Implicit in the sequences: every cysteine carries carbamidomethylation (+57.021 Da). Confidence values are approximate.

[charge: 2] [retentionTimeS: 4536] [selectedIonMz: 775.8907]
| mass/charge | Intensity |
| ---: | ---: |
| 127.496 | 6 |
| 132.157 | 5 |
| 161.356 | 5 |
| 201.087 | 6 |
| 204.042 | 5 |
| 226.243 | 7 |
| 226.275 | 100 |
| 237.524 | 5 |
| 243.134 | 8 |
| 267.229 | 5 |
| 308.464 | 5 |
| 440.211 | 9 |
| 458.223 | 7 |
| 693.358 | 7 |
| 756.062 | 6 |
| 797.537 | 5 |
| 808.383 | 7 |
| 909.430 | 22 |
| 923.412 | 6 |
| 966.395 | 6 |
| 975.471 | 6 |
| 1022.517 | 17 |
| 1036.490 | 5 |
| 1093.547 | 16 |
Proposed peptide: ADGTLAITDSGIGMTK
Match probability: 90%
Precursor error: +0.7 ppm | Matched intensity: 31% | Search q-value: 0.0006 | Source protein: Histidine kinase/HSP90-like ATPase domain-containing protein (CHLRE_09g386750v5, A8J1U1) | Observed mass: 1549.767 Da | Order not shown by the fragments: A1-L5, S10-K16
Fragment annotation: y7 at 693.358; y8 +D at 808.383; y9 +T at 909.430; y10 +I at 1022.517; y11 +A at 1093.547; b5 at 458.223; b5-H2O at 440.211

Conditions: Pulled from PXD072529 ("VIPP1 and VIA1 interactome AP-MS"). Species in the dataset: Synechocystis sp. PCC 6803 and Chlamydomonas reinhardtii. Conditions of this sample: extract: co-immunoprecipitation eluate, in-gel trypsin digest. Cleavage enzyme: trypsin. The fragmentation method was HCD.